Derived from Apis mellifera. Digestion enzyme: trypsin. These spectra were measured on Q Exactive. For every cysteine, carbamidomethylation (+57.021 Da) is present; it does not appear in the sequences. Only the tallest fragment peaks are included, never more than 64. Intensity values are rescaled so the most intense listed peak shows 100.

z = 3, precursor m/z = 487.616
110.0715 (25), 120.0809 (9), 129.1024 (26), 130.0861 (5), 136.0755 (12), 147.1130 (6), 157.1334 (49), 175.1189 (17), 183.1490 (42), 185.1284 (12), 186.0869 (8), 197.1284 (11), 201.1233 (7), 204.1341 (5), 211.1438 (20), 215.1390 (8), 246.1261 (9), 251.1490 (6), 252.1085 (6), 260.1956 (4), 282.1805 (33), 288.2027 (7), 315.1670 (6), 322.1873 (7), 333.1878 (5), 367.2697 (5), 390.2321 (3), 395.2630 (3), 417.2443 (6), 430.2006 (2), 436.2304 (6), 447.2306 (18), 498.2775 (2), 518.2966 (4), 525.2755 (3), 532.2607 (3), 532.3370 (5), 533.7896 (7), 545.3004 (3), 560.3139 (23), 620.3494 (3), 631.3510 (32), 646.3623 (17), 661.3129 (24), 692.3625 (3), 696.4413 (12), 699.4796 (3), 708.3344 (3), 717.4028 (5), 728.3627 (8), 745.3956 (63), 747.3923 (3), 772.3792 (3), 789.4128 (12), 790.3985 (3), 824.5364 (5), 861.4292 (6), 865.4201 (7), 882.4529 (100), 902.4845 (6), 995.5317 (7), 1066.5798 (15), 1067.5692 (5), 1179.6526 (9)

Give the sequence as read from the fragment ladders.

Converting the precursor at m/z 487.616 (3+) to neutral mass gives 1459.826 Da.

y ladder as read from the C-terminus, with water plus a proton (19.018) as the base:
y1 175.1189: +156.1011 = R
y3 333.1878: +158.0689 = maybe A + S, or G + T; order not shown
y4 447.2306: +114.0428 = N
y5 560.3139: +113.0833 = L/I
y6 631.3510: +71.0371 = A
y7 745.3956: +114.0446 = N
y8 882.4529: +137.0573 = H
y9 995.5317: +113.0788 = L/I
y10 1066.5798: +71.0481 = A
y11 1179.6526: +113.0728 = L/I
The whole peptide (MH+) lies 281.18 above the last y ion, matching a gap of unknown composition

b ladder, read from the N-terminal end, beginning with a proton (1.007):
b2 185.1284: +184.1211 = maybe A + L/I; order not shown
b3 282.1805: +97.0521 = P
b4 395.2630: +113.0825 = L/I

Combined: [184.1211 Da]PLALHNALN[158.0689 Da]R. These steps give only the mass of each gap. Mass does not tell L from I, so L stands for either.

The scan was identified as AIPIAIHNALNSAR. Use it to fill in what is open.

The gap of 184.1211 is AI, calculated 184.121.
The gap of 158.0689 is SA, calculated 158.069.
Whole peptide: calculated 1459.826 Da, measured 1459.826.

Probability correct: 99%
Peak labels: 882.4529: y8, 745.3956: y7, 157.1334: a2, 183.1490: int. IP-CO, 282.1805: b3, 631.3510: y6, 110.0715: immonium H, 560.3139: y5, 211.1438: int. IP, 447.2306: y4, 175.1189: y1, 646.3623: int. PIAIHN, 1066.5798: y10, 185.1284: b2, 1179.6526: y11, 728.3627: y7-NH3, 186.0869: int. NA, 995.5317: y9, 533.7896: y10++, 322.1873: int. AIH, 865.4201: y8-NH3, 252.1085: int. HN, 436.2304: int. AIHN, 315.1670: int. LNS, 251.1490: int. IH, 333.1878: y3, 367.2697: a4, 525.2755: y10-NH3++, 395.2630: b4, 430.2006: y4-NH3